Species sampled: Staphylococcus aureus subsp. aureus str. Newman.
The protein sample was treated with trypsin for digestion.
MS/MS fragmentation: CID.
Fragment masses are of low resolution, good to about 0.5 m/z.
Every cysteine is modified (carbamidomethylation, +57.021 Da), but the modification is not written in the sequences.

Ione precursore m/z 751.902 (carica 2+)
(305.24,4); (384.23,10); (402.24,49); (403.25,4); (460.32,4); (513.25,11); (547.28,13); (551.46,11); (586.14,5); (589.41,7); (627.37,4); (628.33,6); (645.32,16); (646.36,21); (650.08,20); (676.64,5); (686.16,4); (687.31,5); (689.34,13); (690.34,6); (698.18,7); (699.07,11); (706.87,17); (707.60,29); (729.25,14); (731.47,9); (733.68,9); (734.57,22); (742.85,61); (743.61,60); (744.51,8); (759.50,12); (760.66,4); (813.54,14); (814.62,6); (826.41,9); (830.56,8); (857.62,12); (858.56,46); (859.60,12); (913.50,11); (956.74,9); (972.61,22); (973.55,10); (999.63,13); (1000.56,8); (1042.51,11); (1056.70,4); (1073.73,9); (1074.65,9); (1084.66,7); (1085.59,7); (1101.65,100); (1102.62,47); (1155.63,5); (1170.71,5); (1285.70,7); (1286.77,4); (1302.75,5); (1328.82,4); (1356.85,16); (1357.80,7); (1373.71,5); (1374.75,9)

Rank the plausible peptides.
RFNEVLVNEPSAK, probability 0.99

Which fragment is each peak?
305.24 (y3), 384.23 (y4-H2O), 402.24 (y4), 403.25 (y4 isotope), 513.25 (y5-H2O), 547.28 (b4), 551.46 (b9++), 627.37 (y6-H2O), 645.32 (y6), 646.36 (b5), 731.47 (a6), 742.85 (p-H2O++), 744.51 (y7), 759.50 (b6), 760.66 (b6 isotope), 830.56 (a7), 857.62 (y8), 858.56 (b7), 859.60 (b7 isotope), 956.74 (y9), 972.61 (b8), 973.55 (b8 isotope), 1084.66 (b9-NH3), 1101.65 (b9), 1102.62 (b9 isotope), 1170.71 (a10), 1285.70 (b11), 1286.77 (b11 isotope), 1356.85 (b12), 1357.80 (b12 isotope)